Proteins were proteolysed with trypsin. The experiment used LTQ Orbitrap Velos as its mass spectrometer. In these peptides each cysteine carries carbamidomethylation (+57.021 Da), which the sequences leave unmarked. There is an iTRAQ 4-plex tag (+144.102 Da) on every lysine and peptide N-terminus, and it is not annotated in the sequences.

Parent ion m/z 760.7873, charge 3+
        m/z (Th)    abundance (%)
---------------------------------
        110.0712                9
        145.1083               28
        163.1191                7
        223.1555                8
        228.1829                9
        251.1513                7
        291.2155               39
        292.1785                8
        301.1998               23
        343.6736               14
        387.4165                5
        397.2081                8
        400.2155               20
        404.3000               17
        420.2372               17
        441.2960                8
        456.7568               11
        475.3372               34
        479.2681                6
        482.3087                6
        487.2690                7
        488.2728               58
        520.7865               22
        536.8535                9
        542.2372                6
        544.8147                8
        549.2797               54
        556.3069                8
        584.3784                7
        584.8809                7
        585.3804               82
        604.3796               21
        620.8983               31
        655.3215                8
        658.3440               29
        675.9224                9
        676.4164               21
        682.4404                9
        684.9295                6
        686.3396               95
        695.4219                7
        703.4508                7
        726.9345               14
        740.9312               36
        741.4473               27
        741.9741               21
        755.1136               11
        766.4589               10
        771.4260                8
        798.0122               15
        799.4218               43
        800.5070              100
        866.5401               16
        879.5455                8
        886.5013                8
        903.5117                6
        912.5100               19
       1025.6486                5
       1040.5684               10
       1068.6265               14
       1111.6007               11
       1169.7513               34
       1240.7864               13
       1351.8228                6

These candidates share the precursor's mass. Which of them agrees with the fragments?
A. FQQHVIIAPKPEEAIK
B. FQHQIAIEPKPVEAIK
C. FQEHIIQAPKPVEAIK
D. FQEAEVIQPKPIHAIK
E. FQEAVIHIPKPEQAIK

Option C, FQEHIIQAPKPVEAIK. b and y ions with a match: 7 for A, 16 for B, 29 for C, 8 for D and 8 for E.

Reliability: confident, 99%
What each peak is: y6 = 800.5070; b4 = 686.3396; y8²⁺ = 585.3804; b3 = 549.2797; b5 = 799.4218; y1 = 291.2155; b10²⁺ = 740.9312; y8 = 1169.7513; y3 = 475.3372; y9²⁺ = 620.8983; a4 = 658.3440; cleaved tag = 145.1083; b7²⁺ = 520.7865; y4 = 604.3796; y10-NH3²⁺ = 676.4164; b5²⁺ = 400.2155; b6 = 912.5100; y2 = 404.3000; b2 = 420.2372; y13²⁺ = 866.5401; y12²⁺ = 798.0122; b4²⁺ = 343.6736; y9 = 1240.7864; prec-NH3³⁺ = 755.1136; b6²⁺ = 456.7568; b8 = 1111.6007; b7 = 1040.5684; internal PKPVEA = 766.4589; H immonium = 110.0712; y7²⁺ = 536.8535; y10-H2O²⁺ = 675.9224; a5 = 771.4260; b1 = 292.1785; internal PVEA = 397.2081; b8²⁺ = 556.3069; internal HI-CO = 223.1555; internal APK = 441.2960; y5 = 703.4508; internal HI = 251.1513; internal PKPVE = 695.4219; b13²⁺ = 903.5117; y10-NH3 = 1351.8228; y10²⁺ = 684.9295